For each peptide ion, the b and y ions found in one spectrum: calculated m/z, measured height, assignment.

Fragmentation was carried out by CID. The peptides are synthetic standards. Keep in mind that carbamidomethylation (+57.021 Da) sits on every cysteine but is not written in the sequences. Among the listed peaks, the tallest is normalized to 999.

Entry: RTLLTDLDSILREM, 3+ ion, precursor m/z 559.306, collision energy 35
186.12	1	b3++
218.10	2	y3++
242.67	3	b4++
258.16	3	b2+
274.65	2	y4++
279.10	84	y2+
293.19	3	b5++
350.70	10	b6++
371.24	18	b3+
407.25	92	b7++
432.22	25	y7++
435.20	332	y3+
464.76	137	b8++
484.32	98	b4+
488.76	13	y8++
508.27	241	b9++
546.27	4	y9++
548.29	518	y4+
585.37	43	b5+
596.80	2	y10++
621.36	220	b11++
653.34	15	y11++
661.37	98	y5+
699.41	999	b12++
700.40	818	b6+
748.40	75	y6+
760.41	2	y13++
763.93	546	b13++
813.48	61	b7+
863.43	57	y7+
928.51	53	b8+
976.51	1	y8+
1015.54	94	b9+
1091.54	1	y9+
1128.63	29	b10+
1192.59	1	y10+
1305.67	1	y11+

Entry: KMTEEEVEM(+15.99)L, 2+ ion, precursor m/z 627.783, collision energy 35
260.14	29	b2+
279.14	133	y2+
310.14	6	b5++
361.19	13	b3+
408.18	142	y3+
424.20	14	b7++
488.72	68	b8++
490.23	70	b4+
507.25	75	y4+
562.24	999	b9++
619.28	239	b5+
636.29	26	y5+
748.32	164	b6+
765.33	58	y6+
847.39	429	b7+
894.38	30	y7+
976.43	357	b8+
995.42	57	y8+
1123.46	107	b9+
1126.46	2	y9+

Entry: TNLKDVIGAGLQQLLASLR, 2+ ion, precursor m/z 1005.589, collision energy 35
288.20	24	y2+
329.18	121	b3+
375.24	86	y3+
446.27	120	y4+
457.28	31	b4+
485.27	35	b10++
521.32	7	y9++
559.36	110	y5+
572.30	189	b5+
585.35	56	y11++
670.41	77	y13++
671.37	182	b6+
672.44	185	y6+
726.41	45	b14++
777.45	87	y15++
784.46	268	b7+
800.50	106	y7+
818.48	76	b16++
841.48	247	b8+
841.50	247	y16++
861.99	138	b17++
898.04	145	y17++
912.51	277	b9+
918.53	147	b18++
928.56	275	y8+
955.07	75	y18++
969.54	199	b10+
1041.64	120	y9+
1082.62	84	b11+
1098.66	538	y10+
1169.70	247	y11+
1210.68	97	b12+
1226.72	999	y12+
1338.74	42	b13+
1339.81	583	y13+
1438.87	196	y14+
1451.82	95	b14+
1553.90	233	y15+
1564.91	96	b15+
1635.94	74	b16+
1682.00	35	y16+
1722.97	12	b17+
1836.06	84	b18+

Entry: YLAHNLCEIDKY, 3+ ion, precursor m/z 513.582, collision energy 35
155.59	1	y2++
182.08	43	y1+
269.65	27	y4++
277.15	174	b2+
310.18	67	y2+
356.69	71	b6++
425.20	238	y3+
436.71	259	b7++
485.25	33	b4+
538.29	347	y4+
596.28	86	y9++
599.29	66	b5+
615.28	40	b10++
631.80	999	y10++
667.33	440	y5+
688.34	436	y11++
712.38	162	b6+
827.36	144	y6+
872.41	55	b7+
940.44	12	y7+
1001.45	74	b8+
1054.49	34	y8+
1114.54	24	b9+
1191.55	1	y9+
1229.56	29	b10+

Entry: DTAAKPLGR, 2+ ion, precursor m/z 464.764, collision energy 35
175.12	500	y1+
217.08	149	b2+
232.14	10	y2+
244.13	70	b5++
288.12	138	b3+
292.66	29	b6++
345.22	137	y3+
349.20	43	b7++
356.73	999	y7++
359.16	65	b4+
377.71	45	b8++
442.28	398	y4+
487.25	36	b5+
570.37	21	y5+
584.30	97	b6+
641.41	191	y6+
697.39	163	b7+
712.45	352	y7+
754.41	215	b8+

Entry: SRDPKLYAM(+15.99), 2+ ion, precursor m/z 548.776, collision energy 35
166.05	93	y1+
237.09	180	y2+
244.14	65	b2+
292.66	3	b5++
321.17	16	y5++
349.20	15	b6++
359.17	999	b3+
369.70	6	y6++
400.15	170	y3+
427.21	8	y7++
430.73	135	b7++
456.22	27	b4+
466.25	264	b8++
505.26	11	y8++
513.24	89	y4+
584.32	209	b5+
641.33	10	y5+
697.40	247	b6+
738.39	690	y6+
853.41	36	y7+
860.46	290	b7+
931.50	177	b8+
1009.51	1	y8+

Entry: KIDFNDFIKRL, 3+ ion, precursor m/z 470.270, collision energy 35
208.65	1	y3++
242.19	11	b2+
265.19	14	y4++
288.20	28	y2+
309.67	1	b5++
338.73	262	y5++
357.21	27	b3+
367.18	4	b6++
396.24	17	y6++
416.30	126	y3+
440.71	5	b7++
453.26	37	y7++
497.26	1	b8++
504.28	7	b4+
526.80	223	y8++
529.38	95	y4+
584.31	831	y9++
618.32	8	b5+
639.35	21	b10++
640.85	999	y10++
676.45	28	y5+
733.35	99	b6+
791.48	12	y6+
880.42	23	b7+
905.52	4	y7+
993.50	6	b8+
1052.59	1	y8+
1121.60	1	b9+

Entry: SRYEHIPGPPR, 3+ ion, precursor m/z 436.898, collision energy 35
175.12	16	y1+
185.12	14	y3++
204.11	1	b3++
244.14	2	b2+
262.15	809	y5++
272.17	11	y2+
318.70	49	y6++
337.16	269	b5++
369.22	73	y3+
387.22	9	y7++
393.70	999	b6++
407.20	11	b3+
426.25	92	y4+
442.22	1	b7++
470.74	10	b8++
519.26	2	b9++
523.30	958	y5+
533.28	5	y9++
536.25	3	b4+
567.79	4	b10++
611.33	3	y10++
636.38	8	y6+
673.31	319	b5+
786.39	275	b6+
883.44	1	b7+

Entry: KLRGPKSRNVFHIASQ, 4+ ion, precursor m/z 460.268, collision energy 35
147.08	52	y1+
184.79	2	b5+++
228.16	1	b4++
234.11	114	y2+
242.19	3	b2+
278.15	1	y5++
305.15	13	y3+
308.53	5	b8+++
340.73	4	b6++
346.55	1	b9+++
384.25	17	b7++
386.87	4	y10+++
398.29	22	b3+
401.22	3	y7++
418.23	9	y4+
428.59	50	b11+++
429.57	9	y11+++
455.31	2	b4+
474.28	306	b12+++
480.93	1	y13+++
519.32	3	b9++
532.96	6	y14+++
536.29	999	y9++
552.36	4	b5+
555.29	17	y5+
564.67	222	b15+++
568.85	7	b10++
642.39	16	b11++
643.85	1	y11++
680.46	1	b6+
692.38	2	y12++
702.36	33	y6+
710.92	124	b12++
720.89	1	y13++
767.46	4	b13++
767.49	4	b7+
798.94	1	y14++
801.43	1	y7+
846.49	1	b15++
855.48	1	y15++
915.47	1	y8+
923.59	1	b8+
1286.70	1	y11+

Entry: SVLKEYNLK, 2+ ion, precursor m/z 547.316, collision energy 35
187.11	119	b2+
260.20	37	y2+
269.16	1	y4++
279.17	1	b5++
300.19	45	b3+
374.24	42	y3+
397.72	155	y6++
417.72	7	b7++
428.29	19	b4+
454.27	999	y7++
474.26	9	b8++
503.80	73	y8++
537.30	194	y4+
557.33	66	b5+
666.35	628	y5+
720.39	35	b6+
794.44	429	y6+
834.44	70	b7+
907.52	375	y7+
947.52	94	b8+
1006.59	1	y8+

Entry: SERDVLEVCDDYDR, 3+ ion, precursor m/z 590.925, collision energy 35
175.12	25	y1+
187.10	13	b3++
217.08	9	b2+
227.11	22	y3++
290.15	65	y2+
294.14	16	b5++
342.14	40	y5++
350.68	64	b6++
373.18	45	b3+
415.21	292	b7++
422.15	617	y6++
453.21	148	y3+
464.74	786	b8++
471.68	784	y7++
488.21	112	b4+
536.21	218	y8++
544.76	538	b9++
568.24	258	y4+
587.28	5	b5+
602.27	62	b10++
642.28	16	y10++
659.78	116	b11++
683.26	863	y5+
700.36	269	b6+
741.31	57	b12++
777.85	41	y12++
798.83	121	b13++
829.41	641	b7+
843.29	999	y6+
928.47	340	b8+
942.36	249	y7+
1071.40	54	y8+
1088.50	13	b9+
1203.53	2	b10+
1318.56	1	b11+